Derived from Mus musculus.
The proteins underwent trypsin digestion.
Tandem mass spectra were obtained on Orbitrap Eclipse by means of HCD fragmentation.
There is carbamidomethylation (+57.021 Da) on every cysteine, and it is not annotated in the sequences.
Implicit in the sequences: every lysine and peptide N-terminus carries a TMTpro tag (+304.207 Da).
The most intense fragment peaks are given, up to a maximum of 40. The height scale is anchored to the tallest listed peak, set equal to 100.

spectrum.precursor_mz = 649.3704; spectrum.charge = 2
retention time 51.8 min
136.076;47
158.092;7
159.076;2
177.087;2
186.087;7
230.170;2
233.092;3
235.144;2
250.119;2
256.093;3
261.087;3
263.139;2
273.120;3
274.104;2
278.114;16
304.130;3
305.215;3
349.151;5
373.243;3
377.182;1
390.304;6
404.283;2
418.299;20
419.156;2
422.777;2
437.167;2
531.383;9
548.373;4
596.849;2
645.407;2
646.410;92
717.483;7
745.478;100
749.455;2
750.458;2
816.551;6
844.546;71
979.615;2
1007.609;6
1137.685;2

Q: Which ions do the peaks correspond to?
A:
136.076	immonium Y
158.092	internal NA-CO
159.076	y2-H2O
177.087	y2
186.087	internal NA
235.144	internal VY-CO
250.119	internal YN-CO
263.139	internal VY
273.120	y3-H2O
274.104	y3-NH3
278.114	internal YN
305.215	tag ion
349.151	internal YNA
377.182	internal VYN
390.304	a1
418.299	b1
437.167	y4-NH3
531.383	b2
646.410	b3
717.483	a4
745.478	b4
816.551	a5
844.546	b5
979.615	a6
1007.609	b6

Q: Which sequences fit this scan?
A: IIDVVYNAS
Confidence in the match: confident, 99%
Other contenders: none

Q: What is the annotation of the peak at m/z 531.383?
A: Ion: b2. m/z: 531.383. Corresponds to the first 2 residues (II), charge 1+.

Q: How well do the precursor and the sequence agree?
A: Using the theoretical m/z of 649.3698, one obtains an error of +1.0 ppm.

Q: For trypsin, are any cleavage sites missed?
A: Zero missed sites.